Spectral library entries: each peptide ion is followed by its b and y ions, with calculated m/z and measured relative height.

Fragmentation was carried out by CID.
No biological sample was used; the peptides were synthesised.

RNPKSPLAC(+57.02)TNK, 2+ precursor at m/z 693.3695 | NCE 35
261.156, 18% = y2
271.151, 19% = b2
362.203, 19% = y3
368.204, 5% = b3
402.208, 2% = y7^2+
432.756, 10% = b8^2+
496.299, 100% = b4
509.771, 14% = y9^2+
512.771, 24% = b9^2+
522.234, 45% = y4
558.298, 14% = y10^2+
563.295, 11% = b10^2+
583.331, 56% = b5
593.271, 35% = y5
620.317, 26% = b11^2+
680.384, 11% = b6
706.355, 3% = y6
793.468, 34% = b7
803.408, 90% = y7
864.505, 67% = b8
890.440, 82% = y8
1024.536, 18% = b9
1115.588, 30% = y10
1125.583, 15% = b10
1229.631, 14% = y11
1239.626, 11% = b11

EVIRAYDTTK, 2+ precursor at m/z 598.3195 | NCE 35
229.118, 1% = b2
248.160, 6% = y2
285.174, 1% = b5^2+
314.153, 1% = y5^2+
342.202, 1% = b3
349.208, 54% = y3
424.219, 1% = b7^2+
427.722, 1% = y7^2+
464.235, 6% = y4
474.743, 1% = b8^2+
484.264, 5% = y8^2+
498.303, 5% = b4
525.267, 2% = b9^2+
533.798, 18% = y9^2+
569.341, 3% = b5
627.298, 3% = y5
698.336, 7% = y6
732.404, 7% = b6
847.431, 100% = b7
854.437, 2% = y7
948.479, 13% = b8
967.521, 3% = y8
1049.526, 20% = b9
1066.589, 1% = y9

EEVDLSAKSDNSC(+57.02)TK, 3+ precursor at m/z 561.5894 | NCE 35
204.599, 1% = y3^2+
248.115, 1% = y4^2+
248.160, 1% = y2
259.092, 1% = b2
305.137, 1% = y5^2+
358.161, 1% = b3
362.650, 1% = y6^2+
406.166, 3% = y7^2+
408.191, 2% = y3
436.722, 1% = b8^2+
470.214, 14% = y8^2+
473.188, 1% = b4
480.238, 1% = b9^2+
495.223, 3% = y4
505.732, 29% = y9^2+
537.751, 2% = b10^2+
549.248, 100% = y10^2+
586.272, 2% = b5
594.773, 1% = b11^2+
605.790, 27% = y11^2+
609.266, 9% = y5
638.289, 2% = b12^2+
663.304, 95% = y12^2+
673.304, 1% = b6
712.838, 36% = y13^2+
718.304, 1% = b13^2+
724.293, 3% = y6
744.341, 1% = b7
768.828, 1% = b14^2+
777.359, 1% = y14^2+
811.325, 6% = y7
872.436, 1% = b8
939.420, 1% = y8
959.468, 1% = b9
1010.457, 1% = y9

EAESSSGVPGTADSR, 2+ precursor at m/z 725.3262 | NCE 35
262.151, 2% = y2
330.130, 1% = b3
352.172, 1% = y7^2+
377.178, 1% = y3
417.162, 1% = b4
430.217, 1% = y9^2+
448.215, 2% = y4
504.194, 1% = b5
517.249, 1% = y11^2+
549.263, 1% = y5
560.765, 1% = y12^2+
591.226, 1% = b6
606.284, 2% = y6
625.286, 2% = y13^2+
648.247, 2% = b7
703.337, 100% = y7
747.316, 27% = b8
802.405, 3% = y8
844.368, 1% = b9
859.427, 8% = y9
901.390, 1% = b10
946.459, 6% = y10
1002.437, 1% = b11
1033.491, 2% = y11
1073.475, 1% = b12
1120.523, 3% = y12
1188.501, 1% = b13
1249.566, 1% = y13
1275.534, 1% = b14
1320.603, 1% = y14

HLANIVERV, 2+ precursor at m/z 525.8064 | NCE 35
251.150, 47% = b2
274.187, 5% = y2
275.161, 1% = b5^2+
308.195, 1% = y5^2+
322.187, 4% = b3
365.216, 1% = y6^2+
389.216, 1% = b7^2+
403.230, 6% = y3
436.230, 4% = b4
457.277, 8% = y8^2+
467.267, 33% = b8^2+
502.298, 26% = y4
549.314, 6% = b5
615.382, 6% = y5
648.383, 4% = b6
729.425, 19% = y6
777.425, 5% = b7
800.462, 100% = y7
913.547, 19% = y8
933.526, 2% = b8

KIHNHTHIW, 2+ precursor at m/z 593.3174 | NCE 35
205.097, 2% = y1
242.186, 1% = b2
318.181, 13% = y2
366.201, 1% = b6^2+
379.245, 2% = b3
404.198, 1% = y6^2+
434.730, 11% = b7^2+
455.240, 9% = y3
472.728, 16% = y7^2+
491.272, 100% = b8^2+
493.288, 3% = b4
529.270, 14% = y8^2+
556.288, 13% = y4
630.347, 3% = b5
693.347, 4% = y5
731.395, 6% = b6
807.390, 9% = y6
868.454, 14% = b7
944.449, 4% = y7
981.538, 2% = b8
1057.533, 2% = y8

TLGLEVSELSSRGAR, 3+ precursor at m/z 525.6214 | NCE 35
152.092, 1% = y3^2+
175.119, 1% = y1
215.139, 5% = b2
230.143, 1% = y4^2+
246.156, 1% = y2
272.160, 1% = b3
303.178, 1% = y3
317.175, 1% = y6^2+
373.717, 1% = y7^2+
385.245, 1% = b4
438.238, 1% = y8^2+
481.754, 3% = y9^2+
514.287, 1% = b5
531.289, 1% = y10^2+
546.311, 1% = y5
595.810, 9% = y11^2+
613.356, 1% = b6
633.343, 1% = y6
652.352, 3% = y12^2+
665.354, 1% = b13^2+
680.863, 100% = y13^2+
700.388, 1% = b7
737.405, 1% = y14^2+
746.427, 1% = y7
829.430, 1% = b8
875.469, 1% = y8
942.514, 1% = b9
962.501, 1% = y9
1029.546, 1% = b10
1116.578, 1% = b11